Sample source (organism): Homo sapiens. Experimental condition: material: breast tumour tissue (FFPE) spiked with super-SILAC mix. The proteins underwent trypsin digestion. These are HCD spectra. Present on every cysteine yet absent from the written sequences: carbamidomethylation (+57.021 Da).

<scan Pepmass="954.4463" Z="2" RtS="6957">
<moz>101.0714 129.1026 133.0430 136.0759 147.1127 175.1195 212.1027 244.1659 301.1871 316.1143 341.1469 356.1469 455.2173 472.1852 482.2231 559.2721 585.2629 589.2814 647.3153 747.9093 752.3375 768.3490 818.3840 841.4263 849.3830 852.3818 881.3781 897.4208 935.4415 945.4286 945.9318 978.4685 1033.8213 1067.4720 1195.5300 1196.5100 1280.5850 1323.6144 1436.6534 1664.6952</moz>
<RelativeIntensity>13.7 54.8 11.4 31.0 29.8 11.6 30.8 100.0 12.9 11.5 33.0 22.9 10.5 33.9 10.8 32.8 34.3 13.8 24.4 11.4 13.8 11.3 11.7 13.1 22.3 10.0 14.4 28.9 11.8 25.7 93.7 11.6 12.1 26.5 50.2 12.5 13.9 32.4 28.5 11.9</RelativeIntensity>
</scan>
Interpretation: NPEMLKQWEYCGQPK
Conf.: secure, 99%
Molecular formula: C84H126N22O25S2 | Error: +3.9 ppm | Backbone bonds with an ion: 12 of 14 | From protein: Peptidyl-tRNA hydrolase 2, mitochondrial (PTRH2, Q9Y3E5) | Location: 101-115 | Taxon: Homo sapiens | Neutral mass: 1906.878 Da
Identified fragments:
- Imm-Q, 101.0714
- y1-H2O, 129.1026
- Imm-C(cam), 133.0430
- Imm-Y, 136.0759
- y1, 147.1127
- b2, 212.1027
- y2, 244.1659
- b3, 341.1469
- b4, 472.1852
- b5, 585.2629
- y5, 589.2814
- y6, 752.3375
- b7, 841.4263
- y7, 881.3781
- y14^2+, 897.4208
- parent-H2O^2+, 945.4286
- parent-NH3^2+, 945.9318
- y8, 1067.4720
- y9, 1195.5300
- y10, 1323.6144
- b13, 1664.6952